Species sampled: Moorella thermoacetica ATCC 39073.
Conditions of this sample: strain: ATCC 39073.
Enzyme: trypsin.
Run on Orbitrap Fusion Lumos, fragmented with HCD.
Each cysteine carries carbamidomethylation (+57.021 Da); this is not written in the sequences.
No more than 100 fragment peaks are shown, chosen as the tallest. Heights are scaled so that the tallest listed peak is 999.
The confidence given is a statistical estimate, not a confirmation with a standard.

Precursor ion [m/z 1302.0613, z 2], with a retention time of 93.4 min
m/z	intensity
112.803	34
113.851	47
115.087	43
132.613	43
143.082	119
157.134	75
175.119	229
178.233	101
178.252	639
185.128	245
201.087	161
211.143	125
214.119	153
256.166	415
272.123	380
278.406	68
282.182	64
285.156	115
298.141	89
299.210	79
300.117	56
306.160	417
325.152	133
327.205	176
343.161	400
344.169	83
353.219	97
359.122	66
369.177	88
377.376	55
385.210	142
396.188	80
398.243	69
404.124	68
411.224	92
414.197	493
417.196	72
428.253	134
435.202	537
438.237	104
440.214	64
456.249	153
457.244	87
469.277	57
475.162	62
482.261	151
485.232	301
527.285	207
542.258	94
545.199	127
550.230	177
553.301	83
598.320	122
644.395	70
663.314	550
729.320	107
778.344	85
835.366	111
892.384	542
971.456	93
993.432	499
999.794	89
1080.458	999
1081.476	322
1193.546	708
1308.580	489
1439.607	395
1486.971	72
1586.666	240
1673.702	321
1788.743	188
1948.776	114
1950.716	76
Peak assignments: y(1) +R at 175.119, y(2) +M at 306.160, y(3) +E at 435.202, y(4) +D at 550.230, y(5) +I at 663.314, y(6) +D at 778.344, y(7) +G at 835.366, y(8) +G at 892.384, y(9) +T at 993.432, y(10) +S at 1080.458, y(11) +L at 1193.546, y(12) +D at 1308.580, y(13) +M at 1439.607, y(14) +F at 1586.666, y(15) +S at 1673.702, y(16) +D at 1788.743, y(17) +C at 1948.776, b(2) +IA at 185.128, b(3) +A at 256.166, b(4) +A at 327.205, b(5) +E at 456.249, b(6) +A at 527.285, b(7) +A at 598.320, y(3)-H2O at 417.196, b(5)-H2O at 438.237, a(2) at 157.134, a(4) at 299.210, a(5) at 428.253, int AA-CO at 115.087, int AA at 143.082, int AE at 201.087, int AAA at 214.119, int AAE at 272.123, int AAAE at 343.161, int AGCD at 404.124
Top candidate: IAAAEAAGCDSFMDLSTGGDIDEMR
Probability correct: 99%
Modifications: only the fixed ones; Intensity explained: 68%; Bond coverage: 23 of 24; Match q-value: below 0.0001